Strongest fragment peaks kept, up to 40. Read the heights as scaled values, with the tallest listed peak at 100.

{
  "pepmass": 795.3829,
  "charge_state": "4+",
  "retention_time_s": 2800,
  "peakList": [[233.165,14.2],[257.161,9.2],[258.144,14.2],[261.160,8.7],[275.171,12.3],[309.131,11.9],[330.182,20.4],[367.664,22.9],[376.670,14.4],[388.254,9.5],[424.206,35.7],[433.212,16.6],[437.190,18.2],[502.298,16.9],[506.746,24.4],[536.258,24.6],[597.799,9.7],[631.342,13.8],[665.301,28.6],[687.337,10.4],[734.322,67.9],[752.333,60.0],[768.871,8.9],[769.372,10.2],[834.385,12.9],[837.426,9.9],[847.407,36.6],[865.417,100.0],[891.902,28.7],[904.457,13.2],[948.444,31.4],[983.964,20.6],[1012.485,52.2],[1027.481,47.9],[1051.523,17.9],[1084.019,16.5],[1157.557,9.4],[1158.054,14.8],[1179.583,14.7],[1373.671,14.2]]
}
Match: [Carbamidomethyl]-HNQVESIFLSAIDMYGHQFC[Carbamidomethyl]IENLQK (0.45); H[Carbamidomethyl]NQVESIFLSAIDMYGHQFC[Carbamidomethyl]IENLQK (0.30)
These differ only in where the modification sits.
Precursor neutral mass: 3177.502 Da
Ion assignments, assuming the first: {"233.165": "internal IF-CO", "257.161": "y2-H2O", "258.144": "y2-NH3", "261.160": "internal IF", "275.171": "y2", "309.131": "b2", "367.664": "b6-H2O 2+", "376.670": "b6 2+", "388.254": "y3", "424.206": "b7-H2O 2+", "433.212": "b7 2+", "437.190": "b3", "502.298": "y4", "506.746": "b8 2+", "536.258": "b4", "597.799": "b10-H2O 2+", "631.342": "y5", "665.301": "b5", "687.337": "y11 2+", "734.322": "b6-H2O", "752.333": "b6", "768.871": "y12 2+", "769.372": "y12 2+ 13C", "834.385": "y13 2+", "837.426": "a7", "847.407": "b7-H2O", "865.417": "b7", "891.902": "y14 2+", "904.457": "y7", "948.444": "y15 2+", "983.964": "y16 2+", "1012.485": "b8", "1027.481": "y17 2+", "1051.523": "y8", "1084.019": "y18 2+", "1157.557": "y19 2+", "1158.054": "y19 2+ 13C", "1179.583": "y9", "1373.671": "y11"}

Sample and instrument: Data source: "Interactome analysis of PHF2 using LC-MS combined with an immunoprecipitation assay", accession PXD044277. Sample organism: Homo sapiens. Recorded for this sample: strain: HepG2; material: cells; genotype: overexpression of Flag/SBP-tagged PHF2; extract: streptavidin affinity pull-down; treatment: bait: Flag/SBP-PHF2. Enzyme: trypsin. Instrument: Q Exactive (fragmentation by HCD).